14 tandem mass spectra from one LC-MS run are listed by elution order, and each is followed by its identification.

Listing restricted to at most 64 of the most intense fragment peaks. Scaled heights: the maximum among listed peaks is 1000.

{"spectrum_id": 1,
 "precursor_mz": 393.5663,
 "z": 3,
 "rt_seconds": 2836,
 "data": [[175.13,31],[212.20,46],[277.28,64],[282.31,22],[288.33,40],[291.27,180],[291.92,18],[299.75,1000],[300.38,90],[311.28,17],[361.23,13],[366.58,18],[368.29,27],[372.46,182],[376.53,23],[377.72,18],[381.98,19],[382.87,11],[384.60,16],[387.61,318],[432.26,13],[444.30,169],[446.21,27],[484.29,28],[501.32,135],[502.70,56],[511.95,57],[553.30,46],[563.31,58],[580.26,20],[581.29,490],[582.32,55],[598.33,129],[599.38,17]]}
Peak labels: 175.13 [y1] | 288.33 [y2] | 501.32 [y4] | 598.33 [y5] | 299.75 [y5^2+] | 368.29 [y6^2+] | 444.30 [b2] | 581.29 [b3] | 446.21 [b6^2+] | 484.29 [y4-NH3] | 563.31 [b3-H2O] | 553.30 [a3] | 291.27 [b3^2+ or y5-NH3^2+] | 387.61 [precursor-H2O^3+] | 582.32 [b3 M+1] | 599.38 [y5 M+1]
Leading candidate: (tmt)-VDHPNVIR
P(correct): 0.99

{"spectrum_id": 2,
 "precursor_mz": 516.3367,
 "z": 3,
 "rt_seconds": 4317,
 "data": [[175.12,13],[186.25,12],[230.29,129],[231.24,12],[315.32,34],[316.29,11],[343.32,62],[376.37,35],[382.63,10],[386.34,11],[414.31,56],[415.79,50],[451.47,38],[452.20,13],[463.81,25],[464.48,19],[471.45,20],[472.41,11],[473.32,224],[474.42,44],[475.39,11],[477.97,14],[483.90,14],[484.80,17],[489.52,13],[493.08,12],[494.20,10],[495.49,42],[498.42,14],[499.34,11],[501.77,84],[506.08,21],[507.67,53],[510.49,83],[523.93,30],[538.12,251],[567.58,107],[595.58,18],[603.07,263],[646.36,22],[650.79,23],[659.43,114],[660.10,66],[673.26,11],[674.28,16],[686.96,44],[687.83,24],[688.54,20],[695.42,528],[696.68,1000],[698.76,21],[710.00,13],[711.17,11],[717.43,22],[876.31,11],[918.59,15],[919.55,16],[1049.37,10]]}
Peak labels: 376.37 [y1] | 473.32 [y2] | 415.79 [y3^2+] | 451.47 [y4^2+] | 567.58 [y6^2+] | 603.07 [y7^2+] | 343.32 [b1] | 414.31 [b2] | 646.36 [b4] | 717.43 [b5] | 538.12 [b6^2+] | 510.49 [precursor-H2O^3+] | 474.42 [y2 M+1]
Leading candidate: (tmt)-LATMAK(tmt)PK(tmt)
P(correct): 0.99

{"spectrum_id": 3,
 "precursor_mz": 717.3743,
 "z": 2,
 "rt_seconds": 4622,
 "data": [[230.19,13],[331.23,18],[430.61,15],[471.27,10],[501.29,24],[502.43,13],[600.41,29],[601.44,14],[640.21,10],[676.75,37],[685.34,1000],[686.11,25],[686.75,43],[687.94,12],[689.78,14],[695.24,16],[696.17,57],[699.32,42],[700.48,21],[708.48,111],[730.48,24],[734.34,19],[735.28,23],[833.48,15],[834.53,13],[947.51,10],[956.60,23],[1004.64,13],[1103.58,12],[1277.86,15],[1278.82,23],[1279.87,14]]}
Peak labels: 730.48 [y6] | 956.60 [y8] | 947.51 [b6] | 708.48 [precursor-H2O^2+]
Leading candidate: (tmt)-TM(ox)PEGWVVNR
P(correct): 0.90

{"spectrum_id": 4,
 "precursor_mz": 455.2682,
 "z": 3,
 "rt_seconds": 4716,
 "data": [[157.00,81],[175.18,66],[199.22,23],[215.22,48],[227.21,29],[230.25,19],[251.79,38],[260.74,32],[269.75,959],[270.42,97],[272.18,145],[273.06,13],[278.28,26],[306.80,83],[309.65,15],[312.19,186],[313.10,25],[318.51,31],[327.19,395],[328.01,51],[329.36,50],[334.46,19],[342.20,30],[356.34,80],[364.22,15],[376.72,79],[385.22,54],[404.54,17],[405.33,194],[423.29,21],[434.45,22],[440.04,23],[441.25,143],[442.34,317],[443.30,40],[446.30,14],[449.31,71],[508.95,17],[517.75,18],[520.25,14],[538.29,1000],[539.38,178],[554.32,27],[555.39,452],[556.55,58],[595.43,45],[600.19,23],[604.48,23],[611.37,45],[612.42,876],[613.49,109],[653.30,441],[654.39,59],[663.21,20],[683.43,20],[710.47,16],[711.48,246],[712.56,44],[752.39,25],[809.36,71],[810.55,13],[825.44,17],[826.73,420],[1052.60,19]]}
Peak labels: 175.18 [y1] | 312.19 [y2] | 441.25 [y3] | 538.29 [y4] | 269.75 [y4^2+] | 653.30 [y5] | 327.19 [y5^2+] | 752.39 [y6] | 376.72 [y6^2+] | 809.36 [y7] | 405.33 [y7^2+] | 329.36 [b1] | 442.34 [b2] | 555.39 [b3] | 612.42 [b4] | 306.80 [b4^2+] | 711.48 [b5] | 356.34 [b5^2+] | 826.73 [b6] | 1052.60 [b8] | 423.29 [y3-H2O] | 157.00 [y2^2+ or y1-H2O] | 443.30 [b2 M+1] | 539.38 [y4 M+1] | 556.55 [b3 M+1] | 613.49 [b4 M+1] | 654.39 [y5 M+1] | 712.56 [b5 M+1] | 810.55 [y7 M+1]
Leading candidate: (tmt)-VLIGVDPEHR
P(correct): 0.99

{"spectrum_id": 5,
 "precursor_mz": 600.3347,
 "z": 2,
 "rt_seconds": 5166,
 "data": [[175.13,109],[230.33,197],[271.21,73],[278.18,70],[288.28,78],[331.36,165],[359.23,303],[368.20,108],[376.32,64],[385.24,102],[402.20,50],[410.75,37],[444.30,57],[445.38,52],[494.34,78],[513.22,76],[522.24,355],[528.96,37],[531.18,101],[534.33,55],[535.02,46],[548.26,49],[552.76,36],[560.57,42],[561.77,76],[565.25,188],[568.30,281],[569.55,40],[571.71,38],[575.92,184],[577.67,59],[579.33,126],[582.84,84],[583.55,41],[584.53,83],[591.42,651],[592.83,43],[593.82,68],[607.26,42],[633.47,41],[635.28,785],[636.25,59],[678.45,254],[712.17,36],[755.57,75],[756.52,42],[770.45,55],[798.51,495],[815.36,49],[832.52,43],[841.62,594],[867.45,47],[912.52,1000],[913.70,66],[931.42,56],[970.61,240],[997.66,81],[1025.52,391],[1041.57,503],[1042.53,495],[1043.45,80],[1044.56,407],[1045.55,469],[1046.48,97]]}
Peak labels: 175.13 [y1] | 288.28 [y2] | 402.20 [y3] | 565.25 [y4] | 678.45 [y5] | 841.62 [y6] | 359.23 [b1] | 522.24 [b2] | 635.28 [b3] | 798.51 [b4] | 912.52 [b5] | 1025.52 [b6] | 271.21 [y2-NH3] | 385.24 [y3-NH3] | 548.26 [y4-NH3] | 494.34 [a2] | 770.45 [a4] | 591.42 [precursor-H2O^2+] | 636.25 [b3 M+1] | 913.70 [b5 M+1]
Leading candidate: (tmt)-EYLYNLR
P(correct): 0.99

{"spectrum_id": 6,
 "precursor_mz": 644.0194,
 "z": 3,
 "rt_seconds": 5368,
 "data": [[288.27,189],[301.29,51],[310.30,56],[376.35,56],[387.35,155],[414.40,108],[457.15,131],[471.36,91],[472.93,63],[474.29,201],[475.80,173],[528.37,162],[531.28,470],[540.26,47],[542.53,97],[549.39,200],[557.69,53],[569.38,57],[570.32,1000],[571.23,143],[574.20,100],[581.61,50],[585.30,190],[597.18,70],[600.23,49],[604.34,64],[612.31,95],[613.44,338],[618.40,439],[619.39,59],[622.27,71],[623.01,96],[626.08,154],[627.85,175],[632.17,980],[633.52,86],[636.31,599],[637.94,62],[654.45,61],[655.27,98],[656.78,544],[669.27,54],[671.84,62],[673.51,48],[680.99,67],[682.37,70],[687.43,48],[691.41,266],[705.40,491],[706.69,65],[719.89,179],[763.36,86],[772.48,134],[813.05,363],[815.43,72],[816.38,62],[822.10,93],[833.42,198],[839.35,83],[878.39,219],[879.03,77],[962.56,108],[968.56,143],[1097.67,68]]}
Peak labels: 288.27 [y2] | 387.35 [y3] | 474.29 [y4] | 531.28 [y5] | 618.40 [y6] | 705.40 [y7] | 833.42 [y8] | 962.56 [y9] | 680.99 [y13^2+] | 301.29 [b1] | 414.40 [b2] | 471.36 [b3] | 570.32 [b4] | 968.56 [b8] | 1097.67 [b9] | 549.39 [b9^2+] | 613.44 [b10^2+] | 656.78 [b11^2+] | 772.48 [b14^2+] | 822.10 [b15^2+] | 878.39 [b16^2+] | 687.43 [y7-H2O] | 636.31 [y12-H2O^2+] | 671.84 [y13-H2O^2+] | 475.80 [b8-H2O^2+] | 540.26 [b9-H2O^2+] | 604.34 [b10-H2O^2+] | 691.41 [b12-H2O^2+] | 719.89 [b13-H2O^2+] | 763.36 [b14-H2O^2+] | 813.05 [b15-H2O^2+] | 571.23 [b4 M+1] | 619.39 [y6 M+1]
Leading candidate: (tmt)-ALGVAPTEEQSSGSVLR
P(correct): 0.99

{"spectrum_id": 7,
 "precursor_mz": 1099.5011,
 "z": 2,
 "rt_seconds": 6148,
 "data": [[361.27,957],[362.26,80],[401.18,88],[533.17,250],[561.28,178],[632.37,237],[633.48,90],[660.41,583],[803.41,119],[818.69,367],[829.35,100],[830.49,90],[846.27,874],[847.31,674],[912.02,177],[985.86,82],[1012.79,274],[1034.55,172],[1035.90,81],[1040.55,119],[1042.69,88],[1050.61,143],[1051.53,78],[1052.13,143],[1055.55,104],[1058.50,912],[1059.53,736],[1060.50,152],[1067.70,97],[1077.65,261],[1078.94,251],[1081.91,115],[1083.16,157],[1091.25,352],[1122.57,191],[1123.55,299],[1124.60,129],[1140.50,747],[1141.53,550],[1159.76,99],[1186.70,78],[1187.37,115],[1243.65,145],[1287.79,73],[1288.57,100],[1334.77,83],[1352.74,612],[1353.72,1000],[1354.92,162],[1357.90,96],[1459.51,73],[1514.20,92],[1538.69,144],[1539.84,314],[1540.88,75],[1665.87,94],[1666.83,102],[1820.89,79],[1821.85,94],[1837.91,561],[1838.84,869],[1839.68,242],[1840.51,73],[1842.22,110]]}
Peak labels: 361.27 [y2] | 1140.50 [y9] | 1352.74 [y11] | 1538.69 [y12] | 401.18 [b2] | 561.28 [b3] | 660.41 [b4] | 846.27 [b5] | 1058.50 [b7] | 1186.70 [b8] | 1287.79 [b9] | 1665.87 [b12] | 1837.91 [b14] | 1122.57 [y9-H2O] | 1123.55 [y9-NH3] | 829.35 [b5-NH3] | 1040.55 [b7-H2O] | 1820.89 [b14-NH3] | 632.37 [a4] | 533.17 [y4 or a3] | 362.26 [y2 M+1] | 1059.53 [b7 M+1] | 1124.60 [y9-NH3 M+1] | 1141.53 [y9 M+1] | 1666.83 [b12 M+1] | 1821.85 [b14-NH3 M+1]
Leading candidate: (tmt)-GNC(cam)VWPDQTSYQGDWR
P(correct): 0.99

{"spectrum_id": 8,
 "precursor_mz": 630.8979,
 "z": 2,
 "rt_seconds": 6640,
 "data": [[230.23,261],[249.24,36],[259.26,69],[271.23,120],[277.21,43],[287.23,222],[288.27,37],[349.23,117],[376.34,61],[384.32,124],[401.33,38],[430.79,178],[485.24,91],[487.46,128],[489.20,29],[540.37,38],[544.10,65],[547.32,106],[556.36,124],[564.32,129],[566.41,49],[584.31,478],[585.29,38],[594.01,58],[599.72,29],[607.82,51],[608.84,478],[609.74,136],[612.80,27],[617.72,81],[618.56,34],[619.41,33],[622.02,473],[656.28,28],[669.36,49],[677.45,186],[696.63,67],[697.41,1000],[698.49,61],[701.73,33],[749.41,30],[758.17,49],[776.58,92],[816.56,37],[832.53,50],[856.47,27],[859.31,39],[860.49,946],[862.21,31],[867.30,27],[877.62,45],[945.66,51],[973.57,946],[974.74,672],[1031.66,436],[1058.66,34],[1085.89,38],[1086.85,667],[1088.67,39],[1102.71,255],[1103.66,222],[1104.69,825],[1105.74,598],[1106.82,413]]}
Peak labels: 401.33 [y3] | 564.32 [y4] | 677.45 [y5] | 776.58 [y6] | 877.62 [y7] | 287.23 [b1] | 384.32 [b2] | 485.24 [b3] | 584.31 [b4] | 697.41 [b5] | 860.49 [b6] | 973.57 [b7] | 271.23 [y2-NH3] | 547.32 [y4-NH3] | 566.41 [b4-H2O] | 259.26 [a1] | 556.36 [a4] | 832.53 [a6] | 945.66 [a7] | 1058.66 [a8] | 622.02 [precursor-H2O^2+] | 585.29 [b4 M+1] | 698.49 [b5 M+1]
Leading candidate: (tmt)-GPTVIYLIR
P(correct): 0.99

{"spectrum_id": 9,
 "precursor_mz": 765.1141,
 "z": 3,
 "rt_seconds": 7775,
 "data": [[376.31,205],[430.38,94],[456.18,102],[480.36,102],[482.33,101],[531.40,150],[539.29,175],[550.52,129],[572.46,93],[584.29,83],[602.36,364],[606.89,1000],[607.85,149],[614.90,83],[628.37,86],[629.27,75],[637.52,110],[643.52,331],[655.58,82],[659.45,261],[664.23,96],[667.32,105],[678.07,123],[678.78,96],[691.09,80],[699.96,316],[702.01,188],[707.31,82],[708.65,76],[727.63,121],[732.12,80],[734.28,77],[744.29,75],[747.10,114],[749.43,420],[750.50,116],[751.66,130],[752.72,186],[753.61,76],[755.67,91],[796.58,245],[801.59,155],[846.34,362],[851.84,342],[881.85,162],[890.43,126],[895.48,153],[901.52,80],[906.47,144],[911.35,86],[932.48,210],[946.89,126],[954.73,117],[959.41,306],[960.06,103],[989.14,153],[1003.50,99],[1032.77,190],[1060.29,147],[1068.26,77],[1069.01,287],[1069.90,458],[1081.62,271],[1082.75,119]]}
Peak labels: 482.33 [y4] | 751.66 [y6] | 550.52 [y9^2+] | 606.89 [y10^2+] | 749.43 [y13^2+] | 846.34 [y15^2+] | 932.48 [y17^2+] | 989.14 [y18^2+] | 430.38 [b2] | 531.40 [b3] | 602.36 [b4] | 796.58 [b6] | 1081.62 [b9] | 906.47 [b15^2+] | 1060.29 [b18^2+] | 1082.75 [b9 M+1]
Leading candidate: (tmt)-SLTAPPLGDIQGYLRPLPR
P(correct): 0.99

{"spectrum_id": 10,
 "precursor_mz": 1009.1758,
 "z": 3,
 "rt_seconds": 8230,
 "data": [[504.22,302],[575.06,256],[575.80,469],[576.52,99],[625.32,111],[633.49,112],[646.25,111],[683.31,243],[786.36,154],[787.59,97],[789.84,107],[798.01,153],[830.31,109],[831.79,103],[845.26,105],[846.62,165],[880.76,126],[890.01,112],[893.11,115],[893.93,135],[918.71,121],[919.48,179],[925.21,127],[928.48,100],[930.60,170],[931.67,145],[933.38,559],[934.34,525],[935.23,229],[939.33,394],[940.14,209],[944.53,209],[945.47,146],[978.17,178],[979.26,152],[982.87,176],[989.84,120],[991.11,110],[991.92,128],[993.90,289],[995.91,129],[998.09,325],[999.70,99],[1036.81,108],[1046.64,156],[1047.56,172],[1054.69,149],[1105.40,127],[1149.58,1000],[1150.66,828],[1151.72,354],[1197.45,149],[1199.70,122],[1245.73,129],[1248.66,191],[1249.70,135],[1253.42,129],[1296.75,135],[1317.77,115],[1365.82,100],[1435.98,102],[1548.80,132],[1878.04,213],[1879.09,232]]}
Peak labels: 504.22 [y4] | 1149.58 [y9] | 1248.66 [y10] | 1548.80 [y13] | 831.79 [y14^2+] | 998.09 [y17^2+] | 786.36 [b5] | 933.38 [b6] | 939.33 [b15^2+] | 1150.66 [y9 M+1] | 1249.70 [y10 M+1]
Leading candidate: (tmt)-LQTLTM(ox)PGNYLNGEVPQC(cam)FITNNR
P(correct): 0.90

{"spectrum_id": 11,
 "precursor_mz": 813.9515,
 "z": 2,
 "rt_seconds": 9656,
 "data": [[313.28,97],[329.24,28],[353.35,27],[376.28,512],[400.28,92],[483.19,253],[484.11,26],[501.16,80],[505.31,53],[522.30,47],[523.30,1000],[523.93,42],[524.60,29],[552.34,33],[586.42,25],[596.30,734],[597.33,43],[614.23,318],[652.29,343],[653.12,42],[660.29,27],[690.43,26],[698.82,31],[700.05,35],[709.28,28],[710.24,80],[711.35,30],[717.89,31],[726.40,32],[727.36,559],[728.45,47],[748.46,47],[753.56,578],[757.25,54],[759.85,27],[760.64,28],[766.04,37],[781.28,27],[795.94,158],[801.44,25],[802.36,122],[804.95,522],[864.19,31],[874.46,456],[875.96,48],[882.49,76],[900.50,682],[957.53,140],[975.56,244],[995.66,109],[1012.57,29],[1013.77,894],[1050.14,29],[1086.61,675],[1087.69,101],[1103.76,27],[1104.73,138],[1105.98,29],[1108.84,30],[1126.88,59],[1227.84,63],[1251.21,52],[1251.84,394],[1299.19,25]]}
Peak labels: 376.28 [y1] | 523.30 [y2] | 652.29 [y3] | 753.56 [y4] | 900.50 [y5] | 1013.77 [y6] | 1227.84 [y8] | 329.24 [b3] | 400.28 [b4] | 501.16 [b5] | 614.23 [b6] | 727.36 [b7] | 874.46 [b8] | 975.56 [b9] | 1104.73 [b10] | 1251.84 [b11] | 505.31 [y2-H2O] | 882.49 [y5-H2O] | 995.66 [y6-H2O] | 483.19 [b5-H2O] | 596.30 [b6-H2O] | 709.28 [b7-H2O] | 710.24 [b7-NH3] | 957.53 [b9-H2O] | 1086.61 [b10-H2O] | 804.95 [precursor-H2O^2+] | 653.12 [y3 M+1] | 711.35 [b7-NH3 M+1] | 728.45 [b7 M+1] | 1087.69 [b10-H2O M+1]
Leading candidate: (ac)-ATNATILFTEFK(tmt)
P(correct): 0.99

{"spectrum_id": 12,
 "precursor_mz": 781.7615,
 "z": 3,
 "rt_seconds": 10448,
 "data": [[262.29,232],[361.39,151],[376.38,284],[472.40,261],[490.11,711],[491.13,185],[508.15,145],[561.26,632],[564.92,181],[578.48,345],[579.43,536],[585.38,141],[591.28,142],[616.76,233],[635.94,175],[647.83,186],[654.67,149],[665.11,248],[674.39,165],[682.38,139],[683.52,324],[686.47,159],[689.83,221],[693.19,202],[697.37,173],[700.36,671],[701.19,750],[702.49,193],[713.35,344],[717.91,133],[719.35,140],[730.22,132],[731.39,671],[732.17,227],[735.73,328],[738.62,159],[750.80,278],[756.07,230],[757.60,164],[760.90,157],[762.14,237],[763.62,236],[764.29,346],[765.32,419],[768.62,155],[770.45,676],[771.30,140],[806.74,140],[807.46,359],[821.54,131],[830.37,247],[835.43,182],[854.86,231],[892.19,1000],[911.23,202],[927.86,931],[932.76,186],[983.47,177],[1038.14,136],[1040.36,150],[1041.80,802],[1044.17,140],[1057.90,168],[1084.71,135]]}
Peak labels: 490.11 [y4] | 561.26 [y5] | 674.39 [y6] | 731.39 [y7] | 830.37 [y8] | 693.19 [b10^2+] | 757.60 [b11^2+] | 835.43 [b13^2+] | 892.19 [b14^2+] | 927.86 [b15^2+] | 1041.80 [b17^2+] | 682.38 [b4-H2O] | 700.36 [b4 or y13^2+] | 491.13 [y4 M+1]
Leading candidate: (tmt)-EDIIPM(ox)VLLDEVGLAEVSR
P(correct): 0.90

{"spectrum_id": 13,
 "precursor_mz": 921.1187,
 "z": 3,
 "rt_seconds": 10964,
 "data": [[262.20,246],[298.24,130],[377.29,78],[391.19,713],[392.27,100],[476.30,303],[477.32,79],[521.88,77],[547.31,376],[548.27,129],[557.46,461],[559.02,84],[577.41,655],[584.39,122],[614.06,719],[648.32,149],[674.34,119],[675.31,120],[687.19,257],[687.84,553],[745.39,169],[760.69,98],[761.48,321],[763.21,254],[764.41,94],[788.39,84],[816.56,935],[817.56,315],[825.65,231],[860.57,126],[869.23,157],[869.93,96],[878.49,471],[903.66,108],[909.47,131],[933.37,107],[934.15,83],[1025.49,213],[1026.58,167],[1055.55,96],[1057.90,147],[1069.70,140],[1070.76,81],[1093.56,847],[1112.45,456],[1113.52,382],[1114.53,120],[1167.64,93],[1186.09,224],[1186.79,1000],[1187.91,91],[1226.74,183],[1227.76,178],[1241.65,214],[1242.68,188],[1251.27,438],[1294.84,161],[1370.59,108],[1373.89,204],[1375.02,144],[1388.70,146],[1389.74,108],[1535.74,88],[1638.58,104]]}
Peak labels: 262.20 [y2] | 391.19 [y3] | 577.41 [y4] | 648.32 [y5] | 763.21 [y6] | 878.49 [y7] | 1025.49 [y8] | 1112.45 [y9] | 1241.65 [y10] | 1388.70 [y11] | 1535.74 [y12] | 377.29 [b1] | 476.30 [b2] | 547.31 [b3] | 816.56 [b6] | 521.88 [b8^2+] | 1226.74 [b10] | 614.06 [b10^2+] | 1373.89 [b11] | 687.84 [b11^2+] | 825.65 [b13^2+] | 869.23 [b14^2+] | 1057.90 [b17^2+] | 1186.09 [b19^2+] | 745.39 [b5 or y6-H2O] | 392.27 [y3 M+1] | 477.32 [b2 M+1] | 548.27 [b3 M+1] | 764.41 [y6 M+1] | 817.56 [b6 M+1] | 1026.58 [y8 M+1] | 1113.52 [y9 M+1] | 1227.76 [b10 M+1] | 1242.68 [y10 M+1] | 1375.02 [b11 M+1] | 1389.74 [y11 M+1]
Leading candidate: (tmt)-FVAPTAPEALFFESFDDAWESR
P(correct): 0.99

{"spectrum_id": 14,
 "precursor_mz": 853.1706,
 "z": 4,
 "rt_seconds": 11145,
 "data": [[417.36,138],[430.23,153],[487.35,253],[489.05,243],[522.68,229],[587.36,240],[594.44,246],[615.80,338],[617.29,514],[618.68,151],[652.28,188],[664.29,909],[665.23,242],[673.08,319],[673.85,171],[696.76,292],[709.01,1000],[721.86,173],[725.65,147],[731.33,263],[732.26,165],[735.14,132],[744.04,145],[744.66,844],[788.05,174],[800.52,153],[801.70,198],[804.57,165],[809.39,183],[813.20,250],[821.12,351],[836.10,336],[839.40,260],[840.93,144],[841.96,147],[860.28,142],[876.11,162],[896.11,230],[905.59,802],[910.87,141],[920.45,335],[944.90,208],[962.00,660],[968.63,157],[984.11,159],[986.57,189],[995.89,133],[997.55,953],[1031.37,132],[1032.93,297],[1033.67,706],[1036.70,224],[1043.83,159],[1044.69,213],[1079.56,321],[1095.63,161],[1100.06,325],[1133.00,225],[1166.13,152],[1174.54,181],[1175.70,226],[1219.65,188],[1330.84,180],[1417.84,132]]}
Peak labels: 417.36 [y3] | 617.29 [y5] | 731.33 [y6] | 652.28 [y11^2+] | 905.59 [y15^2+] | 962.00 [y16^2+] | 997.55 [y17^2+] | 1032.93 [y18^2+] | 860.28 [b5] | 1044.69 [b7] | 709.01 [b11^2+] | 487.35 [b2 or b6^2+]
Leading candidate: (tmt)-EQEMLLAETAAALDEDFSEDQLNSLLER
P(correct): 0.90

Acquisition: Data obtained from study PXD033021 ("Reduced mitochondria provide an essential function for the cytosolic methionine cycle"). Source organism: Paratrimastix pyriformis. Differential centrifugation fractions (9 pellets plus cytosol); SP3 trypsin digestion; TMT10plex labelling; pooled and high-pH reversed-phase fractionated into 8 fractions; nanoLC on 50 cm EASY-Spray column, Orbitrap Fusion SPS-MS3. The sample: material: cells; tmt channels: differential centrifugation subcellular fractions (LOPIT). Proteins were subjected to digestion with trypsin. Fragmentation was carried out by CID, with Orbitrap Fusion as the instrument. MS2 resolution: low (0.5 m/z tolerance).